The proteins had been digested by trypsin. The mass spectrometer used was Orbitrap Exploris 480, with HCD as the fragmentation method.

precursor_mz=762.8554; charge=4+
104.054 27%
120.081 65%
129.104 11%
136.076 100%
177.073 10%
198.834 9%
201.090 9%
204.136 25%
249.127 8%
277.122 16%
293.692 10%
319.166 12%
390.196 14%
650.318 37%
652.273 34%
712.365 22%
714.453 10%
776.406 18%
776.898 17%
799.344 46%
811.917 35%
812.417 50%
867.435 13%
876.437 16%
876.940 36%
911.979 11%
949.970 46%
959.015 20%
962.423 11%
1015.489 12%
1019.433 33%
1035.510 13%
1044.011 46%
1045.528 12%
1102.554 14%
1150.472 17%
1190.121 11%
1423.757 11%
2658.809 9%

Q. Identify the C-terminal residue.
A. Residue: lysine (K).

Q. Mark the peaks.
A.
104.054 imm(M)
120.081 imm(F)
129.104 y1-H2O
136.076 imm(Y)
201.090 internal-EA
204.136 y2
249.127 internal-FE-CO
277.122 internal-FE
319.166 y3
390.196 y4
650.318 y6
652.273 b7
712.365 y12++
776.406 y13++
799.344 b8
811.917 y14++
812.417 y14++ 13C
867.435 y15-H2O++
876.437 y15++
949.970 y16++
962.423 b9
1015.489 y17++
1019.433 b10
1035.510 y18-NH3++
1044.011 y18++
1150.472 b11
1423.757 y12

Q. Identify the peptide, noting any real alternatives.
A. DHAGVGDFYGMFEAQEIFDRIPYADGK
Estimated confidence: confident
Runners-up: none in contention

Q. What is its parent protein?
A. sulfate adenylyltransferase (sat, A0A4P6HMC6, Solidesulfovibrio carbinolicus), residues 308 to 334.

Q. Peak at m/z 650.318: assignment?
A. At m/z 650.318 the ion is y6, which denotes the last 6 residues (PYADGK), charge 1+.

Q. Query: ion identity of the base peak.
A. Peak m/z 136.076 -> imm(Y): the immonium ion of tyrosine.